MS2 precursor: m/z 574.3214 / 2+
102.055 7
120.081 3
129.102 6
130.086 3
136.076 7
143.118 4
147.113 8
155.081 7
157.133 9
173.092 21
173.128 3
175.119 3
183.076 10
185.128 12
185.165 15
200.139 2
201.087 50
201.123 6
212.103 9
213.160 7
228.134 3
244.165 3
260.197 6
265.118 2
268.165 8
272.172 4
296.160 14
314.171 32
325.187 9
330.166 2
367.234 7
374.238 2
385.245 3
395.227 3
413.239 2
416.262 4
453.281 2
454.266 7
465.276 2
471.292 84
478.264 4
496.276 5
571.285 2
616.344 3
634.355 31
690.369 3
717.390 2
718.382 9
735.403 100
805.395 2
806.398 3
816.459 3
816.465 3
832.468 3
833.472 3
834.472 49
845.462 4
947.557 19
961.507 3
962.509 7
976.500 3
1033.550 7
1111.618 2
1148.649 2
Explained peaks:
- 147.113: y(1) +K
- 260.197: y(2) +L
- 374.238: y(3) +N
- 471.292: y(4) +P
- 634.355: y(5) +Y
- 735.403: y(6) +T
- 834.472: y(7) +V
- 947.557: y(8) +L
- 201.087: b(2) +EA
- 314.171: b(3) +L
- 413.239: b(4) +V
- 129.102: y(1)-H2O
- 130.086: y(1)-NH3
- 453.281: y(4)-H2O
- 454.266: y(4)-NH3
- 717.390: y(6)-H2O
- 718.382: y(6)-NH3
- 816.459: y(7)-H2O
- 465.276: y(8)-H2O^2+
- 183.076: b(2)-H2O
- 296.160: b(3)-H2O
- 395.227: b(4)-H2O
- 496.276: b(5)-H2O
- 102.055: a(1)
- 173.092: a(2)
- 385.245: a(4)
- 157.133: int AL-CO
- 173.128: int VT-CO
- 185.128: int AL
- 185.165: int LV-CO
- 200.139: int NL-CO
- 201.123: int VT
- 212.103: int PN
- 213.160: int LV
- 228.134: int NL
- 265.118: int TY
- 325.187: int PNL
- 136.076: Y immonium
Best match: EALVTYPNLK, probability 99%
Modifications: none | Theoretical neutral mass: 1146.6285 Da | Precursor error: -0.2 ppm | Bonds covered: 8 of 9 | Precursor neutral mass: 1146.628 Da | Order not shown by the fragments: E1-A2

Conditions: Species sampled: Nicotiana benthamiana. Experimental condition: material: leaf nuclear fractions and isolated Cajal bodies; extract: fluorescence-activated sorted nuclei and particles, crosslink reversed; method: label-free, Orbitrap Exploris 480, top20 HCD; pooled peak list. Digestion was done with trypsin. These are deconvoluted peaks, so an ion of higher charge, the precursor included, can appear at its 1+ m/z.